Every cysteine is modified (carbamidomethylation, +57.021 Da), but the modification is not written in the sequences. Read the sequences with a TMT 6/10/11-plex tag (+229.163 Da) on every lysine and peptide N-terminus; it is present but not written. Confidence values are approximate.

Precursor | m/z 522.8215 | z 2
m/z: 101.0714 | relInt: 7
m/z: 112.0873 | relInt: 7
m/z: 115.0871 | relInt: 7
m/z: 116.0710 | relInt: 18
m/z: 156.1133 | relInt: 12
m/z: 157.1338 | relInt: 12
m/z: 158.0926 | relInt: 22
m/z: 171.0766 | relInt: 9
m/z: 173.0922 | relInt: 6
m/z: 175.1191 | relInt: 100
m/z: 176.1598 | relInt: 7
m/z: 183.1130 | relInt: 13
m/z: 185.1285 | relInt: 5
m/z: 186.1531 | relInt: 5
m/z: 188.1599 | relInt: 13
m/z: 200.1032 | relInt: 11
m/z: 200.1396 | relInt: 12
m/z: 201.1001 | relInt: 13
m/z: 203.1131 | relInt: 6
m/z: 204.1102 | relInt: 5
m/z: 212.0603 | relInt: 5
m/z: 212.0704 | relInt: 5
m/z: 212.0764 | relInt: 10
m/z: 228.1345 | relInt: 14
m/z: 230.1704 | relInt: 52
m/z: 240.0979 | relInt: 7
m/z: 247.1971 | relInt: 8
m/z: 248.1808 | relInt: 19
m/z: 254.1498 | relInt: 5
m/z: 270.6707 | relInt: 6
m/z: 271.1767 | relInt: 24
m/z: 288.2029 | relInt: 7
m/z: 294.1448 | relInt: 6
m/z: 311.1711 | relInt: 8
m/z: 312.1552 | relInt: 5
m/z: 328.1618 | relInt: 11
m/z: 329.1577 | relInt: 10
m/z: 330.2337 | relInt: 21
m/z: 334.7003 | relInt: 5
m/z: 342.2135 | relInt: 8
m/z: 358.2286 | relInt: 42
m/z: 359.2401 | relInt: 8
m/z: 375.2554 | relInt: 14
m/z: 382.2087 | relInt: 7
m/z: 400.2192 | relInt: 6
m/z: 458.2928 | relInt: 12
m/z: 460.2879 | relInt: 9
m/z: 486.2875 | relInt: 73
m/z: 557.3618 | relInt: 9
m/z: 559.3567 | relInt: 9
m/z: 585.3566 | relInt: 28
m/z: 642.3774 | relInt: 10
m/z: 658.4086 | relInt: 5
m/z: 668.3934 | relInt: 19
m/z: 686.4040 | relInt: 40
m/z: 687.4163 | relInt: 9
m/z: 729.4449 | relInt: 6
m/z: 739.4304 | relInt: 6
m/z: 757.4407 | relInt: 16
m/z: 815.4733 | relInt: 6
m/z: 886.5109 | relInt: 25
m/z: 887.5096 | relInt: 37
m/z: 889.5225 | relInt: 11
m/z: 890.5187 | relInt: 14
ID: QQVTAIR, probability 99%
Modifications: only the fixed ones
Chemical formula: C42[13C]4H82N13[15N]O13
Mass error: -0.6 ppm
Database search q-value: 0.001
Source protein: Tyrosyl-DNA phosphodiesterase 1 (Tdp1, Q9VQM4)
Residues: 231-237
Taxon: Drosophila melanogaster
Observed mass: 1043.628 Da
Matched peaks:
m/z: 101.0714 | relInt: 7 | ann: Imm-Q
m/z: 112.0873 | relInt: 7 | ann: Imm-R-NH3
m/z: 115.0871 | relInt: 7 | ann: unassigned
m/z: 116.0710 | relInt: 18 | ann: unassigned
m/z: 156.1133 | relInt: 12 | ann: unassigned
m/z: 157.1338 | relInt: 12 | ann: internal-AI-CO
m/z: 158.0926 | relInt: 22 | ann: y1-NH3
m/z: 171.0766 | relInt: 9 | ann: unassigned
m/z: 173.0922 | relInt: 6 | ann: internal-TA
m/z: 175.1191 | relInt: 100 | ann: y1
m/z: 176.1598 | relInt: 7 | ann: unassigned
m/z: 183.1130 | relInt: 13 | ann: unassigned
m/z: 185.1285 | relInt: 5 | ann: internal-AI
m/z: 186.1531 | relInt: 5 | ann: unassigned
m/z: 188.1599 | relInt: 13 | ann: unassigned
m/z: 200.1032 | relInt: 11 | ann: unassigned
m/z: 200.1396 | relInt: 12 | ann: internal-QV-CO
m/z: 201.1001 | relInt: 13 | ann: unassigned
m/z: 203.1131 | relInt: 6 | ann: unassigned
m/z: 204.1102 | relInt: 5 | ann: unassigned
m/z: 212.0603 | relInt: 5 | ann: unassigned
m/z: 212.0704 | relInt: 5 | ann: unassigned
m/z: 212.0764 | relInt: 10 | ann: unassigned
m/z: 228.1345 | relInt: 14 | ann: internal-QV
m/z: 230.1704 | relInt: 52 | ann: tag ion
m/z: 240.0979 | relInt: 7 | ann: unassigned
m/z: 247.1971 | relInt: 8 | ann: unassigned
m/z: 248.1808 | relInt: 19 | ann: unassigned
m/z: 254.1498 | relInt: 5 | ann: unassigned
m/z: 270.6707 | relInt: 6 | ann: unassigned
m/z: 271.1767 | relInt: 24 | ann: y2-NH3
m/z: 288.2029 | relInt: 7 | ann: y2
m/z: 294.1448 | relInt: 6 | ann: unassigned
m/z: 311.1711 | relInt: 8 | ann: unassigned
m/z: 312.1552 | relInt: 5 | ann: unassigned
m/z: 328.1618 | relInt: 11 | ann: unassigned
m/z: 329.1577 | relInt: 10 | ann: unassigned
m/z: 330.2337 | relInt: 21 | ann: a1
m/z: 334.7003 | relInt: 5 | ann: unassigned
m/z: 342.2135 | relInt: 8 | ann: y3-NH3
m/z: 358.2286 | relInt: 42 | ann: b1
m/z: 359.2401 | relInt: 8 | ann: y3
m/z: 375.2554 | relInt: 14 | ann: unassigned
m/z: 382.2087 | relInt: 7 | ann: unassigned
m/z: 400.2192 | relInt: 6 | ann: internal-QVTA
m/z: 458.2928 | relInt: 12 | ann: a2
m/z: 460.2879 | relInt: 9 | ann: y4
m/z: 486.2875 | relInt: 73 | ann: b2
m/z: 557.3618 | relInt: 9 | ann: a3
m/z: 559.3567 | relInt: 9 | ann: y5
m/z: 585.3566 | relInt: 28 | ann: b3
m/z: 642.3774 | relInt: 10 | ann: unassigned
m/z: 658.4086 | relInt: 5 | ann: a4
m/z: 668.3934 | relInt: 19 | ann: b4-H2O
m/z: 686.4040 | relInt: 40 | ann: b4
m/z: 687.4163 | relInt: 9 | ann: y6
m/z: 729.4449 | relInt: 6 | ann: a5
m/z: 739.4304 | relInt: 6 | ann: b5-H2O
m/z: 757.4407 | relInt: 16 | ann: b5
m/z: 815.4733 | relInt: 6 | ann: unassigned
m/z: 886.5109 | relInt: 25 | ann: unassigned
m/z: 887.5096 | relInt: 37 | ann: unassigned
m/z: 889.5225 | relInt: 11 | ann: unassigned
m/z: 890.5187 | relInt: 14 | ann: unassigned

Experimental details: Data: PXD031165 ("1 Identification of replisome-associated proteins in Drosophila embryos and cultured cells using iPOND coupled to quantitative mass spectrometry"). The biological material was derived from Drosophila melanogaster. The sample: material: whole embryos; time: 3-5 h after egg laying (post-MZT); extract: iPOND streptavidin pull-down of EdU-labelled nascent chromatin; multiplexed conditions: EdU pulse and thymidine chase replicates. Peptides were produced with trypsin as the protease. Fragmentation was carried out by HCD.